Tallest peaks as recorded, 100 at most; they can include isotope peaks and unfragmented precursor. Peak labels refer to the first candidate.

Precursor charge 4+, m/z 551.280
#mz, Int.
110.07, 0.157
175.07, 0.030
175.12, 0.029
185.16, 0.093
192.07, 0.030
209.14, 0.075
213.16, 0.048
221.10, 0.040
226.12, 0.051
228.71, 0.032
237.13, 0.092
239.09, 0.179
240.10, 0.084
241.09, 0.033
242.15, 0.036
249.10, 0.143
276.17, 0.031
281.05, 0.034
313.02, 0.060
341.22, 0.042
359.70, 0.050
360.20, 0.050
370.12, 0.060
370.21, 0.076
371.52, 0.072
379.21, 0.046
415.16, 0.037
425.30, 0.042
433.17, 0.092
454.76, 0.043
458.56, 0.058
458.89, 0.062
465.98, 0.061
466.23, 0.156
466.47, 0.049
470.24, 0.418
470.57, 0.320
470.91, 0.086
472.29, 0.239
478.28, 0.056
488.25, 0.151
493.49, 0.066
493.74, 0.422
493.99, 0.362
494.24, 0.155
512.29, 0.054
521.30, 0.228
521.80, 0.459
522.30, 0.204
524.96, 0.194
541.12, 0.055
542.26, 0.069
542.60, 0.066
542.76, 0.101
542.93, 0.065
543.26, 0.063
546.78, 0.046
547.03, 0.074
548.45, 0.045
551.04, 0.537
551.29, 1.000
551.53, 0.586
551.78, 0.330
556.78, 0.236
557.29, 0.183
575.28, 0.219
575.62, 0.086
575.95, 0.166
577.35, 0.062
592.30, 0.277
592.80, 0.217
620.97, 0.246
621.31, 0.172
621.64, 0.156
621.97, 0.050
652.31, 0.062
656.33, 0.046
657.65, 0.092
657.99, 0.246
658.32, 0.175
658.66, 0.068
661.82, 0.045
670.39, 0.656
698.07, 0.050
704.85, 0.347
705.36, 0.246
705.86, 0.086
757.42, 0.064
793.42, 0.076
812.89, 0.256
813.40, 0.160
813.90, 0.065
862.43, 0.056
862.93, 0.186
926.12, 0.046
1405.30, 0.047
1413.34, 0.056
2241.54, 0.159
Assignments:
parent^4+ iso1: 551.29
parent^4+ iso2: 551.53
parent^4+: 551.04
y13^3+: 470.24
y13^2+: 704.85
parent^4+ iso3: 551.78
y13^3+ iso1: 470.57
y11^2+: 592.30
y15^2+: 812.89
y13^2+ iso1: 705.36
y17^3+: 620.97
y10^2+: 556.78
y16^3+: 575.28
y11^2+ iso1: 592.80
y16^2+ iso1: 862.93
y10^2+ iso1: 557.29
y17^3+ iso1: 621.31
y16^3+ iso2: 575.95
y15^2+ iso1: 813.40
imm(H): 110.07
y17^3+ iso2: 621.64
y17^4+ iso1: 466.23
y9^2+: 488.25
a2: 185.16
y13^3+ iso2: 470.91
y16^3+ iso1: 575.62
y13^2+ iso2: 705.86
b7: 793.42
parent-17^4+ iso1: 547.03
y10^3+: 371.52
y15^3+: 542.26
y15^2+ iso2: 813.90
b5: 577.35
y17^4+: 465.98
y16^2+: 862.43
b4: 478.28
y7^2+ iso1: 360.20
y7^2+: 359.70
y17^3+ iso3: 621.97
b2: 213.16
y12^2+: 656.33
parent-17^4+: 546.78
int(LQH): 379.21
b3: 341.22
y1: 175.12
Suggested sequence: VLQHVSEPQAHQESTRGAAR isolated at M+1
Est. probability: 0.90
Modifications: none
Theoretical neutral mass: 2200.1097 Da
Intensity explained: 57%
Cleavages seen: 11 of 19
Organism: Homo sapiens
Measured neutral mass: 2201.091 Da (M+1 peak)
Residues the ladder does not order: V1-L2, S6-E7, Q12-E13, S14-A19

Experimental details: Biological source: Homo sapiens. For digestion, trypsin was used. Fragmented by HCD.